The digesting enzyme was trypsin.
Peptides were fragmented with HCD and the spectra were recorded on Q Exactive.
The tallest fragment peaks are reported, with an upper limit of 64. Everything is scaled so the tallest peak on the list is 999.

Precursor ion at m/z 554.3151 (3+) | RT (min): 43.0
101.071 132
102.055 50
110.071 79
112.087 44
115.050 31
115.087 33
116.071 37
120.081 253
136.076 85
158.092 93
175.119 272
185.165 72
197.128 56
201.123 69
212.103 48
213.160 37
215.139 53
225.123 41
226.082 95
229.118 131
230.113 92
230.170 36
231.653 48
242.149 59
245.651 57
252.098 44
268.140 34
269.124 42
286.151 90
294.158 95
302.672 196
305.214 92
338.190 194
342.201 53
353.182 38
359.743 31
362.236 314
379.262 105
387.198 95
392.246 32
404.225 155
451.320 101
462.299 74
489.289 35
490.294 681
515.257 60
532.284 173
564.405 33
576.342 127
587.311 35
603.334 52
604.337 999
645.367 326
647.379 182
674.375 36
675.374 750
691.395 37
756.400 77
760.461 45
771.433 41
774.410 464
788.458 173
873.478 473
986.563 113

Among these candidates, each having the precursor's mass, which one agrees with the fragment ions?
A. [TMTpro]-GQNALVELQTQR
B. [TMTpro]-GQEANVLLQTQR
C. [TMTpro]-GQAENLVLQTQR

A
How many b and y ions does each candidate match? 12 for A, 6 for B and 6 for C.

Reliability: very strong, 99%
Assignments: 101.071 is Q immonium, 102.055 is E immonium, 112.087 is R-NH3 immonium, 158.092 is y1-NH3, 175.119 is y1, 185.165 is internal-LV-CO, 201.123 is internal-VE-CO, 212.103 is internal-QT-H2O, 213.160 is internal-LV, 229.118 is internal-VE, 230.113 is internal-QT, 242.149 is internal-LQ, 286.151 is y2-NH3, 305.214 is intact tag, 342.201 is internal-LVE, 362.236 is b1, 387.198 is y3-NH3, 404.225 is y3, 462.299 is a2, 490.294 is b2, 515.257 is y4-NH3, 532.284 is y4, 576.342 is a3, 587.311 is b3-NH3, 604.337 is b3, 645.367 is y5, 647.379 is a4, 675.374 is b4, 756.400 is y6-H2O, 760.461 is a5, 771.433 is b5-NH3, 774.410 is y6, 788.458 is b5, 873.478 is y7, 986.563 is y8